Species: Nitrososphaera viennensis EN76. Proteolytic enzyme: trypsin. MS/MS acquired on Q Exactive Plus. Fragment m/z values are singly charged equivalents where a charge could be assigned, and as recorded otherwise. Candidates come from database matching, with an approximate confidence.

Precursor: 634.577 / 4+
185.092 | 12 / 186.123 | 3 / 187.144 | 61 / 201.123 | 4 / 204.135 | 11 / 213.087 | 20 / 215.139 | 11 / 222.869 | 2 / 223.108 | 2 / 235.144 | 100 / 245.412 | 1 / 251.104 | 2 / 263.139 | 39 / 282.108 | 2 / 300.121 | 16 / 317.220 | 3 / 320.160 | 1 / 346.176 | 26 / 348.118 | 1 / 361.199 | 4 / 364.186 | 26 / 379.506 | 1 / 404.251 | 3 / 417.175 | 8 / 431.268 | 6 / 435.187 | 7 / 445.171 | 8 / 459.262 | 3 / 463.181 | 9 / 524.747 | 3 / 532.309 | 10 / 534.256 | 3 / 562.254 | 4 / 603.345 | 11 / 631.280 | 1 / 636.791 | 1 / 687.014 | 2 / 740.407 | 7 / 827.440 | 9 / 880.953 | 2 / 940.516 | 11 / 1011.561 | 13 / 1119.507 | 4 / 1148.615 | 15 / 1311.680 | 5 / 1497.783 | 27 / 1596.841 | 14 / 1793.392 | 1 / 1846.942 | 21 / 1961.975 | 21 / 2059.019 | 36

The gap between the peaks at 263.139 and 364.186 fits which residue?
The two peaks differ by 101.047; this matches threonine (T), residue mass 101.048.

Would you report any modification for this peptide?
No, none to report.

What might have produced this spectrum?
YVTLPDSYVSVYHALSHAGASIGK
Confidence: 99%
Alternative assignments: n/a

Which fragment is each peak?
185.092  PD-28 internal
186.123  y2-18
187.144  TL-28 internal
201.123  VT internal
204.135  y2
213.087  PD internal
215.139  TL internal
223.108  SY-28 internal
235.144  a2
251.104  SY internal
263.139  b2
282.108  PDS-18 internal
300.121  PDS internal
317.220  y3
346.176  b3-18
364.186  b3
404.251  y4
459.262  b4-18
463.181  PDSY internal
532.309  y6
562.254  PDSYV internal
603.345  y7
687.014  y20(3+)
740.407  y8
827.440  y9
940.516  y10
1011.561  y11
1148.615  y12
1311.680  y13
1497.783  y15
1596.841  y16
1846.942  y18
1961.975  y19
2059.019  y20

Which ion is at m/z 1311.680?
mz=1311.680; ion=y13; description=the last 13 residues (YHALSHAGASIGK), charge 1+

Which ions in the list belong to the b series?
b2 and b3.

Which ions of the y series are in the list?
y2, y3, y4, y6, y7, y8, y9, y10, y11, y12, y13, y15, y16, y18, y19 and y20.